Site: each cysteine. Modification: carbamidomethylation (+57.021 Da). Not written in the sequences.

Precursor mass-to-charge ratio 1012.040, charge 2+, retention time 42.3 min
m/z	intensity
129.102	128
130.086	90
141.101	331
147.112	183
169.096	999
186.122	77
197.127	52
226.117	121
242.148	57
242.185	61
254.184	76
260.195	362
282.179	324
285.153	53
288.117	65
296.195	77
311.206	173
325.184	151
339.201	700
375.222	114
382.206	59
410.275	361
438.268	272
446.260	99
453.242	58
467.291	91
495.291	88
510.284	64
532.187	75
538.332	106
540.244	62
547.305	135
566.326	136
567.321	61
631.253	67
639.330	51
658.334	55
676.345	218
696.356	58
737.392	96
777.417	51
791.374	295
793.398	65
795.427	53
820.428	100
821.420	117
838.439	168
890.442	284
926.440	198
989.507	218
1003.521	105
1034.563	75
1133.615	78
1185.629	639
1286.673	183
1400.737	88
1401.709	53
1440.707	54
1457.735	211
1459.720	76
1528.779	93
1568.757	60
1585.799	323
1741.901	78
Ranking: {"PAIGVGAGNTPVVVDETADIK": "99%"}
Mods: none | Theoretical neutral mass: 2022.0633 Da | Matched intensity: 87% | Bond coverage: 17 of 20 | Precursor neutral mass: 2022.065 Da
Annotation:
129.102	128	y1-H2O
130.086	90	y1-NH3
141.101	331	a2
147.112	183	y1
169.096	999	b2
186.122	77	?
197.127	52	PV internal
226.117	121	?
242.148	57	AIG internal
242.185	61	y2-H2O
254.184	76	a3
260.195	362	y2
282.179	324	b3
285.153	53	GVGA internal
288.117	65	TAD internal
296.195	77	PVV internal
311.206	173	a4
325.184	151	?
339.201	700	b4
375.222	114	y3
382.206	59	?
410.275	361	a5
438.268	272	b5
446.260	99	y4
453.242	58	?
467.291	91	a6
495.291	88	b6
510.284	64	?
532.187	75	?
538.332	106	a7
540.244	62	?
547.305	135	y5
566.326	136	b7
567.321	61	?
631.253	67	?
639.330	51	PVVVDE internal
658.334	55	y6-H2O
676.345	218	y6
696.356	58	?
737.392	96	b9
777.417	51	?
791.374	295	y7
793.398	65	y16^2+
795.427	53	?
820.428	100	b10-H2O
821.420	117	b10-NH3
838.439	168	b10
890.442	284	y8
926.440	198	?
989.507	218	y9
1003.521	105	parent-NH3^2+
1034.563	75	b12
1133.615	78	b13
1185.629	639	y11
1286.673	183	y12
1400.737	88	?
1401.709	53	?
1440.707	54	y14-NH3
1457.735	211	y14
1459.720	76	b16-NH3
1528.779	93	y15
1568.757	60	y16-NH3
1585.799	323	y16
1741.901	78	y18

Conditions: Digested with trypsin. The mass spectrometer was Q Exactive HF-X.